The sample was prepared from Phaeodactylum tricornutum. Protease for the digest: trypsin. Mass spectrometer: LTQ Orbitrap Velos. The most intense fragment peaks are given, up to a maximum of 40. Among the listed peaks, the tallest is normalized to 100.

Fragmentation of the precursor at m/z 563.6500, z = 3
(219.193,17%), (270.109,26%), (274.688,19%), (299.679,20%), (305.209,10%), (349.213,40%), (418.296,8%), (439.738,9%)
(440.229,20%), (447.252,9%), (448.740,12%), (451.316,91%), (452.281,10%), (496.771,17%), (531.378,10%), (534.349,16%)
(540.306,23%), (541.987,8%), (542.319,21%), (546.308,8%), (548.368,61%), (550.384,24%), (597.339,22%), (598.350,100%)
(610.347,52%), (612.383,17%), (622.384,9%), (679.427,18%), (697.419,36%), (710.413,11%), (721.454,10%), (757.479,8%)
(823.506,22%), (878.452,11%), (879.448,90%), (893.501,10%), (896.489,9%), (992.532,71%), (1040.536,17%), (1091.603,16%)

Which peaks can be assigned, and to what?
| m/z | ion |
|---|---|
| 270.109 | internal PGD |
| 299.679 | y(2)^2 |
| 305.209 | whole tag |
| 349.213 | y(3)^2 |
| 451.316 | y(1) |
| 452.281 | b(1) |
| 534.349 | y(2)-64 |
| 540.306 | y(7)^2 |
| 542.319 | precursor-64^3 |
| 598.350 | y(2) |
| 610.347 | b(3) |
| 697.419 | y(3) |
| 879.448 | b(6) |
| 992.532 | b(7) |
| 1091.603 | b(8) |

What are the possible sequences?
1) [iTRAQ8plex]-FSAPGDIVM[Oxidation]K[iTRAQ8plex]	99%